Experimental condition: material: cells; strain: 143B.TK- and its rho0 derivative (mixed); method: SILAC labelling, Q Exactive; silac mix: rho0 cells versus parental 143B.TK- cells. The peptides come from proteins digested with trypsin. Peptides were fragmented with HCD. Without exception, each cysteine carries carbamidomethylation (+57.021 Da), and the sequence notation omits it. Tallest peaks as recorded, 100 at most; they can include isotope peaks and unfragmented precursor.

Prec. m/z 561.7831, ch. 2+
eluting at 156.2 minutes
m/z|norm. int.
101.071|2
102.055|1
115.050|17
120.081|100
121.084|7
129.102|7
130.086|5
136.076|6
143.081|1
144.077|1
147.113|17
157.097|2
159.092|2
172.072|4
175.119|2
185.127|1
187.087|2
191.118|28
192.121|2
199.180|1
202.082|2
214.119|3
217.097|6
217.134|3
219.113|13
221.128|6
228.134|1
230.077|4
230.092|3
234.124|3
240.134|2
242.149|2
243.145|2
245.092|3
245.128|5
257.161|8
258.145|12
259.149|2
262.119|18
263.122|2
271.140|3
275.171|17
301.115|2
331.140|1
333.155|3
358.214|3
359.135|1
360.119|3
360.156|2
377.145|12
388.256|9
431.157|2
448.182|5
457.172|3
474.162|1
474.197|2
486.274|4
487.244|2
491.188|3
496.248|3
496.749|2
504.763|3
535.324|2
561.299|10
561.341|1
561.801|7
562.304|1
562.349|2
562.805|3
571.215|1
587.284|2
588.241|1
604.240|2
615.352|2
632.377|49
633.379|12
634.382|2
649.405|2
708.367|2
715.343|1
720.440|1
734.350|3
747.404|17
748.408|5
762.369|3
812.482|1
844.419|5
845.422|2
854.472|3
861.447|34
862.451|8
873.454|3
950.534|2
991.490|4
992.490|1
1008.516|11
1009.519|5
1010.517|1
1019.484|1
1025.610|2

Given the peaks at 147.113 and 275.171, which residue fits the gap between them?
gap=128.058; residue=glutamine (Q); residue mass=128.059

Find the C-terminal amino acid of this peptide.
Lysine, written K.

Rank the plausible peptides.
[Carbamyl]-AFNDPFIQK (confident, 99%)

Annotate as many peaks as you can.
immonium Q 101.071, b1 115.050, immonium F 120.081, immonium F isotope 121.084, y1-H2O 129.102, y1-NH3 130.086, y1 147.113, int ND-CO 202.082, int PF-CO 217.134, int ND 230.077, a2 234.124, int IQ 242.149, int PF 245.128, y2-H2O 257.161, y2-NH3 258.145, y2-NH3 isotope 259.149, b2 262.119, b2 isotope 263.122, y2 275.171, int PFI 358.214, b3-NH3 359.135, int DPF 360.156, int FND 377.145, y3 388.256, b4-NH3 474.162, int FNDP 474.197, int PFIQ 486.274, b4 491.188, y8-NH3++ 496.248, y8-NH3++ isotope 496.749, y8++ 504.763, y4 535.324, b5-NH3 571.215, b5 588.241, y5-NH3 615.352, y5 632.377, y5 isotope 633.379, y5 2nd isotope 634.382, y6 747.404, y6 isotope 748.408, y7-NH3 844.419, y7-NH3 isotope 845.422, y7 861.447, y7 isotope 862.451, y8-NH3 991.490, y8-NH3 isotope 992.490, y8 1008.516, y8 isotope 1009.519, y8 2nd isotope 1010.517

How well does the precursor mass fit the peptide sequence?
Referenced to the computed m/z of 561.7826, the error is +1.0 ppm.